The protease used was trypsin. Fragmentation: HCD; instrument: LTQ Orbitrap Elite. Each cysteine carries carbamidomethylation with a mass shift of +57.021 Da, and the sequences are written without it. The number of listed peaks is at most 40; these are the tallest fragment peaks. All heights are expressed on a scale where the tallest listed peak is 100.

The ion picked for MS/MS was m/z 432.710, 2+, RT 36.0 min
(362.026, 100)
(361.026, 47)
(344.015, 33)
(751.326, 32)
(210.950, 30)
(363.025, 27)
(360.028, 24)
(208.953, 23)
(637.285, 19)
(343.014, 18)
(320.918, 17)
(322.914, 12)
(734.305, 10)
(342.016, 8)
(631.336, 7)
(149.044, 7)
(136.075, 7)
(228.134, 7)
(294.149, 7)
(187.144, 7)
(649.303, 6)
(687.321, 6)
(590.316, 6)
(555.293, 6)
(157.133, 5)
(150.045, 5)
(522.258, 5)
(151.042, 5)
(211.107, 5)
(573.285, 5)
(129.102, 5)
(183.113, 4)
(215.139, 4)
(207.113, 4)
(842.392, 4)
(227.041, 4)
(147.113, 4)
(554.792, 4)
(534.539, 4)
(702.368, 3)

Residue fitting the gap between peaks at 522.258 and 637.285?
That is a gap of 115.027, so it matches aspartate (D) (residue mass 115.027).

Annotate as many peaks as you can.
147.11 [y_1 +K] | 294.15 [y_2 +M(ox)] | 522.26 [y_4 +EV] | 637.29 [y_5 +D] | 751.33 [y_6 +N] | 228.13 [b_2 +LN] | 129.10 [y_1-H2O] | 573.29 [y_5-CH4SO] | 734.31 [y_6-NH3] | 211.11 [b_2-NH3]

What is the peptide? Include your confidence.
LNDEVM(ox)K (99%)

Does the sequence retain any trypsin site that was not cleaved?
No missed sites.

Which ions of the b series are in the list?
b2.

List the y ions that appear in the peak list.
y1, y2, y4, y5 and y6.

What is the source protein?
Small ribosomal subunit protein uS5 (rps2, O74892), residues 75 to 81.